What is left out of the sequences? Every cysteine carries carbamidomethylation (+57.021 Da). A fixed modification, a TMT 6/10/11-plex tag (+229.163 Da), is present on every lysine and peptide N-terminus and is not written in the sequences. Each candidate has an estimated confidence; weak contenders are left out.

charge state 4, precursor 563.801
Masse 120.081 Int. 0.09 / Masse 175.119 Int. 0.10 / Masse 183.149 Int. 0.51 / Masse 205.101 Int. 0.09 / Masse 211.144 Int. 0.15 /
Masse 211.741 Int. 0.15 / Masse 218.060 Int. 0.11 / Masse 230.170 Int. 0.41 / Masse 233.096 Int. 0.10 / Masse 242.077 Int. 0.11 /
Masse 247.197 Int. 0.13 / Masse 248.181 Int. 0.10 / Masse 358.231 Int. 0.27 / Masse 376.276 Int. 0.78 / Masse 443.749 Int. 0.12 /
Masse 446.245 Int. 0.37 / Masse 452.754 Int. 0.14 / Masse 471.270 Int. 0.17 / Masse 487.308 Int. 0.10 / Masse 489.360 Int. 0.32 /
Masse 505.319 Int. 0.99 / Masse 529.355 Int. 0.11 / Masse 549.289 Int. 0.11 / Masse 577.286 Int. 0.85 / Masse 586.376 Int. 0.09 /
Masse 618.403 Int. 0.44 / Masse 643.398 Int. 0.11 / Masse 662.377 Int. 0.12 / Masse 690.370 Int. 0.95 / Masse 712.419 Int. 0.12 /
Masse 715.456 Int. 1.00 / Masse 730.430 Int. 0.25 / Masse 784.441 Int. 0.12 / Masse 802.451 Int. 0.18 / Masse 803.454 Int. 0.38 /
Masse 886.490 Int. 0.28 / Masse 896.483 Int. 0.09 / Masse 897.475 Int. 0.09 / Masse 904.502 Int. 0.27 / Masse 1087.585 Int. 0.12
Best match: SEMLLTMADCGVPIEK [0.99]
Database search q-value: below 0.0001; Order not fixed by the main ion series: S1-E2, M7-V12
Identified fragments: int. PI-CO 183.149 | int. TM-CO 205.101 | int. PI 211.144 | int. CG 218.060 | intact tag 230.170 | int. TM 233.096 | y4^2+ 358.231 | y1 376.276 | b2 446.245 | y2-H2O 487.308 | y2 505.319 | a3 549.289 | b3 577.286 | y3 618.403 | a4 662.377 | b4 690.370 | y4 715.456 | b5 803.454 | b6-H2O 886.490 | b6 904.502
Probably mixed in: SLVGGSIEDLLK, 3+, precursor 563.68. Ions: y2 489.360 | b3 529.355 | b4 586.376 | b5 643.398 | b6 730.430 | b9 1087.585

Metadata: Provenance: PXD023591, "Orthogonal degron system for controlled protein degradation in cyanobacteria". Derived from Synechococcus elongatus PCC 7942 = FACHB-805. Sample details: strain: PCC 7942; method: TMT labelling, nanoLC-MS/MS Q Exactive HF-X, HCD DDA; mixed conditions: uninduced, 2 h induced, 4 h induced degron system (3 replicates each). The digestion used trypsin.